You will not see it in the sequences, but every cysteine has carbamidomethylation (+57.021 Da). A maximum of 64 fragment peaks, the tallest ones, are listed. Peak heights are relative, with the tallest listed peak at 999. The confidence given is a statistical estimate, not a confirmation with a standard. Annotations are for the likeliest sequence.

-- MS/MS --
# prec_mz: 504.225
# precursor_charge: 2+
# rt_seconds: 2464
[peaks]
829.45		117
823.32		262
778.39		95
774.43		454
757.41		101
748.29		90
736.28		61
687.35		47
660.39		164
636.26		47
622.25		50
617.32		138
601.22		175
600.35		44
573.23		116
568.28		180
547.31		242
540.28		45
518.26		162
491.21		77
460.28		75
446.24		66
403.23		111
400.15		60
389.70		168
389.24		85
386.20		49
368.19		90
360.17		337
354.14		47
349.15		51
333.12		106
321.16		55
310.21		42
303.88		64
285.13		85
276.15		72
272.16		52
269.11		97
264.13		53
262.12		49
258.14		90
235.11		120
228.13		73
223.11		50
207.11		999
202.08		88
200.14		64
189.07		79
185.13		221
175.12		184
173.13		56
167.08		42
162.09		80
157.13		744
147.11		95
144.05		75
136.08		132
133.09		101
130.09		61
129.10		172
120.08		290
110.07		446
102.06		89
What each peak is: 223.11 (y2 +FG); 360.17 (y3 +H); 491.21 (y4 +M); 622.25 (y5 +M); 736.28 (y6 +N); 823.32 (y7 +S); 185.13 (b2 +AL); 272.16 (b3 +S); 386.20 (b4 +N); 368.19 (b4-H2O); 157.13 (a2); 333.12 (SNM internal); 400.15 (MMH internal); 110.07 (H immonium); 120.08 (F immonium)
Best candidate: ALSNMMHFG
Certainty: confident
Modifications: none | Calculated mass: 1006.4365 Da | Bond coverage: 6 of 8 | Source protein: Troponin T, cardiac muscle (TNNT2, P45379) | Residues: 187-195 | Taxon: Homo sapiens | Residues the ladder does not order: A1-L2, F8-G9

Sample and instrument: Sample: Homo sapiens. Recorded for this sample: material: right atrium biopsy; clinical group: mitral valve regurgitation; fraction: 2. The peptides result from digestion with trypsin. Peptides were fragmented with HCD and the spectra were recorded on Q Exactive.